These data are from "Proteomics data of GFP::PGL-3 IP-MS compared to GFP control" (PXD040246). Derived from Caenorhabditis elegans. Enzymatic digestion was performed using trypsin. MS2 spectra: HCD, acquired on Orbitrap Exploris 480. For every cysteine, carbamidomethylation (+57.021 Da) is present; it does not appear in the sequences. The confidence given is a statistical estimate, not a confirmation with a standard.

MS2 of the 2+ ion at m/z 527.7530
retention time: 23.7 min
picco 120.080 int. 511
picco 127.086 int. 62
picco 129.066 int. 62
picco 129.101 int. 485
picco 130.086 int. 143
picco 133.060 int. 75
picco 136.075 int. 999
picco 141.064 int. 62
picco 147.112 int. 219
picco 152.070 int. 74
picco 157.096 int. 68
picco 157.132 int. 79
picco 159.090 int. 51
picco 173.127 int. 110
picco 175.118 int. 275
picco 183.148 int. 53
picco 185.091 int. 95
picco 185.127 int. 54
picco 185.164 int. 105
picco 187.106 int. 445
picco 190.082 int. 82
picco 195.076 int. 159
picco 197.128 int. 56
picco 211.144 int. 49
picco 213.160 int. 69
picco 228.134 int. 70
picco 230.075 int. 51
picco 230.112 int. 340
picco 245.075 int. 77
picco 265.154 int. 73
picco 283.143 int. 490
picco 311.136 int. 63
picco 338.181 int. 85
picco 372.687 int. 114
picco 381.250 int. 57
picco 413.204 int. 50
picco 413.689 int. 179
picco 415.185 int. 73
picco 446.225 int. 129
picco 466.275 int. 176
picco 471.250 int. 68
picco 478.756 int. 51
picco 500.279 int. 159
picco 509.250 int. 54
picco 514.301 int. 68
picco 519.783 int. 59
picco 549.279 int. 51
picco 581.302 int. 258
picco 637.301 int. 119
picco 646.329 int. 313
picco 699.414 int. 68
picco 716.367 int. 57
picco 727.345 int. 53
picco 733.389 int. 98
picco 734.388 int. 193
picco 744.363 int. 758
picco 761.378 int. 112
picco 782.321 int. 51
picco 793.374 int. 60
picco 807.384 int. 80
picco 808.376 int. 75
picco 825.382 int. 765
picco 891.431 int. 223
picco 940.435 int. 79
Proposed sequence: YFYDKYR
Confidence: 99%
Not ruled out: none found
Elemental formula: C52H67N11O13; Calculated monoisotopic mass: 1053.4920 Da; Precursor mass error: -0.5 ppm; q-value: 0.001; Source protein: Protein argonaute-1 (alg-1, G5EES3)
Fragment matches: F immonium at 120.080, Y immonium at 136.075, y1 at 175.118, a2 at 283.143, b2 at 311.136, y2 at 338.181, y5 2+ at 372.687, y3 at 466.275, y4 at 581.302, y5-NH3 at 727.345, y5 at 744.363, y6 at 891.431